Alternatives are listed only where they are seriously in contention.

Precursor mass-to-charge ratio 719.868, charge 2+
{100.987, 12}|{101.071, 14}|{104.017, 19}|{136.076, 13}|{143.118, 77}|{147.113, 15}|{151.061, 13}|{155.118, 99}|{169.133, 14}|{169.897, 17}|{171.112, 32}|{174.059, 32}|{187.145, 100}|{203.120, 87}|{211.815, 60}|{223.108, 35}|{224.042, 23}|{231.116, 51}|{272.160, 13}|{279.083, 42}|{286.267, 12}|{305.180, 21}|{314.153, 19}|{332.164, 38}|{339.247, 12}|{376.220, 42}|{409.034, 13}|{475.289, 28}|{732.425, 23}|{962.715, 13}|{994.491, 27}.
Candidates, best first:
1. VMTLDM[Oxidation]GTVVAGTK - 0.99
Monoisotopic mass: 1437.7207 Da
Matched intensity: 34%
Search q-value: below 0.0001
Protein match: Negative regulator of genetic competence ClpC/MecB (clpC, P37571)
Neutral mass: 1437.721 Da
Order not fixed by the main ion series: V1-M2, D5-M6, G7-V9, G12-T13
Annotated peaks:
147.113  y1
203.120  a2
231.116  b2
305.180  y3
314.153  b3-H2O
332.164  b3
376.220  y4
475.289  y5
732.425  y8
994.491  y10

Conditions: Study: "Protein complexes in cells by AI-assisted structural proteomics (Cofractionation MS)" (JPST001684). Species sampled: Bacillus subtilis subsp. subtilis str. 168. Experimental condition: strain: 168. Enzyme used for proteolysis: trypsin. Instrument for these spectra: Q Exactive.